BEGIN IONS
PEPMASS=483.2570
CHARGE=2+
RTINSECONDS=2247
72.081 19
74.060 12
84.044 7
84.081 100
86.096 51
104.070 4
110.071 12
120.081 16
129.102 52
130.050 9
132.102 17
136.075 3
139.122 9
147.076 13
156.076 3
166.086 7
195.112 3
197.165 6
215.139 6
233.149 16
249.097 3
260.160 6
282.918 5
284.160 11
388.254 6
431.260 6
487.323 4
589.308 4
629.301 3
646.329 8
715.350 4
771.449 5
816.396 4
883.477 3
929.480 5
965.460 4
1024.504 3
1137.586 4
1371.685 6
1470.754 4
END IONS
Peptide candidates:
  KAFNQGSTL	0.99
Molecular formula: C42H68N12O14
Calculated mass: 964.4978 Da
Error: +1.7 ppm
Matched intensity: 54%
Bonds covered: 4 of 8
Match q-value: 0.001
Observed mass: 964.499 Da
Order taken from the database: K1-Q5
Assignments:
132.10 → y_1
233.15 → y_2
589.31 → b_5
646.33 → b_6
215.14 → y_2-H2O
629.30 → b_6-NH3
715.35 → b_7-H2O
816.40 → b_8-H2O
74.06 → imm. T
84.04 → imm. Q-NH3
84.08 → imm. K-NH3
86.10 → imm. L/I
120.08 → imm. F

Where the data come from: Species in the dataset: Homo sapiens and Human immunodeficiency virus 1. Experimental condition: strain: CD4.221-C*12:02; material: B lymphoblastoid cells; treatment: HIV-1 NL4-3 infection; genotype: virus wild type; time: 3 days post infection; extract: HLA class I peptides (W6/32 immunoprecipitation); fraction: odd fraction pool. Note that the peptides were measured with no protease digestion. The mass spectrometer used for acquisition was Q Exactive HF.